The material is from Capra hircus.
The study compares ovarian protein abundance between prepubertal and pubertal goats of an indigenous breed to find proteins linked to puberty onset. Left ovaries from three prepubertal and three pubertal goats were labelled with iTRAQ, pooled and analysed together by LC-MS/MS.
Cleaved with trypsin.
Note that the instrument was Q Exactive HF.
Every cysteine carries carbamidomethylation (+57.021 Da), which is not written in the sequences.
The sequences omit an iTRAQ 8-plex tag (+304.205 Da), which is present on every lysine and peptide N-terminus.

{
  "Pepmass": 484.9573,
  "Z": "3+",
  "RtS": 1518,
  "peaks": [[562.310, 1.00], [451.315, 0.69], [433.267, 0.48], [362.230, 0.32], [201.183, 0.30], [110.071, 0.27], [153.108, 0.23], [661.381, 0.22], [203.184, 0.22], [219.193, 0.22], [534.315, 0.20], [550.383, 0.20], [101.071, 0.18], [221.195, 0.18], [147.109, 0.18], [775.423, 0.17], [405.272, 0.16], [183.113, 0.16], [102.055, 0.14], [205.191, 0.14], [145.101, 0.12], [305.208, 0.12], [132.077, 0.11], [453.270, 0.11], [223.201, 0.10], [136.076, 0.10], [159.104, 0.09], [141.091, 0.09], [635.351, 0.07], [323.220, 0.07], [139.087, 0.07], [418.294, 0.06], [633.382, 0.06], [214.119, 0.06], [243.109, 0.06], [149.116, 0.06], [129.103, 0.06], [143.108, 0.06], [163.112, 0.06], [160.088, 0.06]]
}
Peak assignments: [(451.315, "y1"), (550.383, "y2"), (362.230, "b1"), (433.267, "b2"), (562.310, "b3"), (661.381, "b4"), (775.423, "b5"), (405.272, "a2"), (534.315, "a3"), (633.382, "a4"), (214.119, "int. VN"), (243.109, "int. NQ"), (101.071, "imm. Q"), (102.055, "imm. E"), (305.208, "tag ion")]
Potential peptides:
* GAEVNQVK (0.99)
Molecular formula: C49[13C]14H109N17[15N]2O19 | Mass error: -3.9 ppm | Backbone bonds with an ion: 7 of 7 | Precursor neutral mass: 1451.850 Da | Order not fixed by the main ion series: none